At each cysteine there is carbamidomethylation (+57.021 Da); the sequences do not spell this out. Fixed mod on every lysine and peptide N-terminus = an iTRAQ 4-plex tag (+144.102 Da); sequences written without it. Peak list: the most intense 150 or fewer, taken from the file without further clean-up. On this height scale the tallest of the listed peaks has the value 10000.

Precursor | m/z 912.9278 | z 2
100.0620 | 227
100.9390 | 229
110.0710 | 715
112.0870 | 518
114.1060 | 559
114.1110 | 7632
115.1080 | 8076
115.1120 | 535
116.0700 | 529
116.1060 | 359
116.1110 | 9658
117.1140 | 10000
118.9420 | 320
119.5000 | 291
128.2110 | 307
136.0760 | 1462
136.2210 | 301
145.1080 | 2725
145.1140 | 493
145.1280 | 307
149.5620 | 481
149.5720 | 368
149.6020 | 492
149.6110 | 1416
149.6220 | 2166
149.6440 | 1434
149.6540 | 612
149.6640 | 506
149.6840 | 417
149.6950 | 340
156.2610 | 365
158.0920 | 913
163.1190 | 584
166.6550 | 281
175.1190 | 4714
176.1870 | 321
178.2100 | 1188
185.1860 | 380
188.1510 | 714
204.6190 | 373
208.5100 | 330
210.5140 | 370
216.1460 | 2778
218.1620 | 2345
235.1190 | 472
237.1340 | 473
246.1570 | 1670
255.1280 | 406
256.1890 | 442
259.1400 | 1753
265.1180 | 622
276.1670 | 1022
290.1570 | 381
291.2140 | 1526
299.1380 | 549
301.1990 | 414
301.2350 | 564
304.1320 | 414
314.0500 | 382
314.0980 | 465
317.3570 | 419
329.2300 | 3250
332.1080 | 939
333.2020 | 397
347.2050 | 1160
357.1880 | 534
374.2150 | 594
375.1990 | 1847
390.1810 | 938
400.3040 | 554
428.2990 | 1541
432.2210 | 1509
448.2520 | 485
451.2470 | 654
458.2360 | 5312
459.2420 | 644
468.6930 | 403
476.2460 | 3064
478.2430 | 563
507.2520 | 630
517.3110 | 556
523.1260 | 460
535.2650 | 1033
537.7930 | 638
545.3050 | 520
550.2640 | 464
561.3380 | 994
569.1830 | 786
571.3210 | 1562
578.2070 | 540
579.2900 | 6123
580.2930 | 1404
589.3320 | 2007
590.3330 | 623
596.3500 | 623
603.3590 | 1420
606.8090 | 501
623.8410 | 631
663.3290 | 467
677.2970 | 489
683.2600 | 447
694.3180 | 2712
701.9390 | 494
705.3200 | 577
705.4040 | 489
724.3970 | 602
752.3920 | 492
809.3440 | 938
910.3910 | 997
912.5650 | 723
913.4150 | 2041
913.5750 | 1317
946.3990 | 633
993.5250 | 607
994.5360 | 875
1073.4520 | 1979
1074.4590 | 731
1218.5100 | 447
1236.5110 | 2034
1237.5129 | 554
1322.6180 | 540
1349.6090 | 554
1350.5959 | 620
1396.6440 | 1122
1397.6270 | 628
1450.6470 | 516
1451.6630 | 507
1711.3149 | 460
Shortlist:
* TETLYYTDDTAMTR (almost certain)
Mods: only the fixed ones
Monoisotopic mass: 1823.8369 Da
Intensity explained: 63%
Bond coverage: 12 of 13
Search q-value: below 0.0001
Protein match: ADP-ribosylhydrolase ARH3 (Adprs, Q8CG72)
Organism: Mus musculus
Precursor neutral mass: 1823.841 Da
Order taken from the database: A11-M12
Matched peaks:
112.0870,immonium R-NH3
114.1060,reporter ion
114.1110,reporter ion
115.1080,reporter ion
115.1120,reporter ion
116.1060,reporter ion
116.1110,reporter ion
117.1140,reporter ion
136.0760,immonium Y
145.1080,cleaved tag
158.0920,y1-NH3+
175.1190,y1+
218.1620,a1+
246.1570,b1+
259.1400,y2-NH3+
265.1180,YT internal
276.1670,y2+
304.1320,TAM internal
314.0980,TDD-H2O internal
332.1080,TDD internal
347.2050,a2+
357.1880,b2-H2O+
375.1990,b2+
390.1810,y3-NH3+
448.2520,a3+
458.2360,b3-H2O+
459.2420,b3-H2O+ isotope
476.2460,b3+
478.2430,y4+
561.3380,a4+
571.3210,b4-H2O+
579.2900,y5+
580.2930,y5+ isotope
589.3320,b4+
590.3330,b4+ isotope
677.2970,y6-NH3+
694.3180,y6+
724.3970,a5+
752.3920,b5+
809.3440,y7+
910.3910,y8+
1073.4520,y9+
1074.4590,y9+ isotope
1218.5100,y10-H2O+
1236.5110,y10+
1237.5129,y10+ isotope
1349.6090,y11+
1450.6470,y12+

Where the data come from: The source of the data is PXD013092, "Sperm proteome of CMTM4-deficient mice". Taxonomy: Mus musculus. Sample details: material: sperm; itraq mix: Cmtm4 knockout and wild type. Protein digestion was performed with trypsin. Which instrument? Q Exactive.